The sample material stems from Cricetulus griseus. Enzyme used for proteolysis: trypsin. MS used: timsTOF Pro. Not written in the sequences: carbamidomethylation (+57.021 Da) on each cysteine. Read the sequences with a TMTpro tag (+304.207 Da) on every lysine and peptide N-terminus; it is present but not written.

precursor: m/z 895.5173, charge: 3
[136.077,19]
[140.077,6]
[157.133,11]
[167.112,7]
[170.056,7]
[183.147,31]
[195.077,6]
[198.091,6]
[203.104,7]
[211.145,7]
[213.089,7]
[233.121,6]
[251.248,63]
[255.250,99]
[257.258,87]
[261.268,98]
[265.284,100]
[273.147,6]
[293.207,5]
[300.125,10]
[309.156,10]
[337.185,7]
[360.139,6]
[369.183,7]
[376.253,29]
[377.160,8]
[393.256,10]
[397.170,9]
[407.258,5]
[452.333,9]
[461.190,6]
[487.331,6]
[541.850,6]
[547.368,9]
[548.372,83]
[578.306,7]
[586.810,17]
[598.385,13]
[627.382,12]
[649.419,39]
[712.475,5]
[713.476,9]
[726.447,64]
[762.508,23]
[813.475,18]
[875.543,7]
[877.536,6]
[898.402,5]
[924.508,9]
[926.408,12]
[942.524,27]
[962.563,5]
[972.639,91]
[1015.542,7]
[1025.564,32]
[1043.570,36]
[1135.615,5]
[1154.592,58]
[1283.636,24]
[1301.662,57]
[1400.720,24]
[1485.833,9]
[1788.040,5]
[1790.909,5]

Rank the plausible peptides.
- APPGVSETEEVALQPLLTPK (very high)

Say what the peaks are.
211.145 [int. PL] | 360.139 [int. ETE] | 376.253 [b1] | 541.850 [y7-H2O++] | 548.372 [y2] | 598.385 [y8-H2O++] | 627.382 [b4] | 649.419 [y3] | 726.447 [b5] | 762.508 [y4] | 813.475 [b6] | 924.508 [b7-H2O] | 942.524 [b7] | 972.639 [y6] | 1025.564 [b8-H2O] | 1043.570 [b8] | 1154.592 [b9-H2O] | 1283.636 [b10-H2O] | 1301.662 [b10] | 1400.720 [b11]

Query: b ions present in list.
b1, b4, b5, b6, b7, b8, b10 and b11.

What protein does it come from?
Palmitoyltransferase (Zdhhc5, G3HRH7), residues 642 to 661.

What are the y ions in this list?
y2, y3, y4 and y6.

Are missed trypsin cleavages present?
No.